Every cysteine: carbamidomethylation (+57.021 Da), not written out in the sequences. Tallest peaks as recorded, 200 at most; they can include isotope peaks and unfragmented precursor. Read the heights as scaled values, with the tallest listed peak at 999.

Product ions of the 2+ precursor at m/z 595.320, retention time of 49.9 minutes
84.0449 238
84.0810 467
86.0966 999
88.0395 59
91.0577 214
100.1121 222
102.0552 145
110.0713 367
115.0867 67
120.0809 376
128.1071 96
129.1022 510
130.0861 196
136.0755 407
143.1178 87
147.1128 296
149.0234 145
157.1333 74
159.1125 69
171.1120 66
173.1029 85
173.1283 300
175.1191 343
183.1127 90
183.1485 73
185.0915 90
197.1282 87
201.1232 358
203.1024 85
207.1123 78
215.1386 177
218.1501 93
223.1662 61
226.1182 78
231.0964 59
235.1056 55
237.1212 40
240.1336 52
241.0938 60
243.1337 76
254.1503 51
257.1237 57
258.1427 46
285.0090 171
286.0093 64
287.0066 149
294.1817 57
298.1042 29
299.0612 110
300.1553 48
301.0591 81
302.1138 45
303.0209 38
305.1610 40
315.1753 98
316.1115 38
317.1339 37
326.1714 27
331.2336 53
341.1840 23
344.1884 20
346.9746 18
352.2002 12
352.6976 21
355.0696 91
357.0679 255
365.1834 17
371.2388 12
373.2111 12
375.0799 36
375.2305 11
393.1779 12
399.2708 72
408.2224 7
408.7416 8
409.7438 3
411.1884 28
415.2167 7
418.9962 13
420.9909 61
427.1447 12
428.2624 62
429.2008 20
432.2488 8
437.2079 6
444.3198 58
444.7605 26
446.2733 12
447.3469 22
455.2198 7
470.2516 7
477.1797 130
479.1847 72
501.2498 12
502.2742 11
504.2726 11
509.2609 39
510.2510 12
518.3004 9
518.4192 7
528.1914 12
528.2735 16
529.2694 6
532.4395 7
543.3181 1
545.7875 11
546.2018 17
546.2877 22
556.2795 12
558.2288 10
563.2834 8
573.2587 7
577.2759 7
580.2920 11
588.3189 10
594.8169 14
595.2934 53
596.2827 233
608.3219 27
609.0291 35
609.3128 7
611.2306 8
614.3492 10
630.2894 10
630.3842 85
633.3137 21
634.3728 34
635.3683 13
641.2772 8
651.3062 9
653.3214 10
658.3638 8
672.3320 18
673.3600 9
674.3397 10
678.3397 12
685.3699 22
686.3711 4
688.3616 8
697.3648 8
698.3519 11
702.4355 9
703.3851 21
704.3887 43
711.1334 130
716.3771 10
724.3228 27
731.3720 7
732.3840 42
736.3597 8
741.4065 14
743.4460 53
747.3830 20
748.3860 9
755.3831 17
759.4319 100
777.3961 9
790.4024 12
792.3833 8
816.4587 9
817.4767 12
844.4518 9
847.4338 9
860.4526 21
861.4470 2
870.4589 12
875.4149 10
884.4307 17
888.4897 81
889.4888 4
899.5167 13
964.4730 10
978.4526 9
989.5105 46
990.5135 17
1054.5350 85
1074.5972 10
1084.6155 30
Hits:
1. VTTEEGELLAK - 99%
Chemical formula: C51H88N12O20
Calculated mass: 1188.6238 Da
Intensity explained: 36%
Cleavages seen: 8 of 10
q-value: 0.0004
Measured neutral mass: 1188.625 Da
Order not fixed by the main ion series: T3-E4, G6-E7
Interpreted peaks: immonium E-H2O (84.04), immonium K-NH3 (84.08), immonium L/I (86.10), immonium E (102.06), y1-H2O (129.10), y1-NH3 (130.09), y1 (147.11), a2 (173.13), b2-H2O (183.11), b2 (201.12), y2 (218.15), internal EEG-H2O (298.10), internal GEL (300.16), internal EEG (316.11), y3 (331.23), internal EGEL (429.20), y4 (444.32), y10^2 (545.79), y6 (630.38), y7-H2O (741.41), y7 (759.43), y8-H2O (870.46), y9 (989.51), y9 iso1 (990.51)

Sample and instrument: The biological source of the sample is Schistosoma mansoni. Conditions of this sample: material: male head; time: adult, 45 days after mouse infection; sex: male. Peptides were generated by digestion with trypsin.